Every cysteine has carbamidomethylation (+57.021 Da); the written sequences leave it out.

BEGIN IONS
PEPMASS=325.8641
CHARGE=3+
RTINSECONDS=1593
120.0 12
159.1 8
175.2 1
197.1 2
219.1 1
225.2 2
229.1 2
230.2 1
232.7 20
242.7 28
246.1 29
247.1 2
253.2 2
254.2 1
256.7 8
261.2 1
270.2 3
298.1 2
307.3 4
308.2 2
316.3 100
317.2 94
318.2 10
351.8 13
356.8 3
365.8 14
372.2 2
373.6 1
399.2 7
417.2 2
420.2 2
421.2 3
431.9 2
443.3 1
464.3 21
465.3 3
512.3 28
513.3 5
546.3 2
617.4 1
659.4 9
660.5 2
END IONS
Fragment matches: y2 246.1, y3 317.2, y3^2 159.1, y4 464.3, y4^2 232.7, b2 270.2, b3 399.2, b4 512.3, b4^2 256.7, b5 659.4, b6^2 365.8, b6-18^2 356.8, imm(F) 120.0, y4 13C 465.3, b4 13C 513.3, b5 13C 660.5
First choice: LRELFAAR - confident, 99%
Modifications: none | Elemental formula: C44H74N14O11 | Calculated mass: 974.5661 Da | Precursor error: +4.4 ppm | Bond coverage: 5 of 7 | Taxon: Mycobacterium tuberculosis | Observed mass: 974.570 Da | Order not fixed by the main ion series: L1-R2, A7-R8

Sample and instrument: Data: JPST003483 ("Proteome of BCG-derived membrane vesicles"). Species of origin: Mycobacterium tuberculosis variant bovis BCG. Sample conditions: strain: BCG; material: membrane vesicles; extract: SDS-PAGE in-gel tryptic digest. enzyme=trypsin. Tandem mass spectra were obtained on LTQ Orbitrap Velos Pro. Fragment tolerance: 0.5 m/z.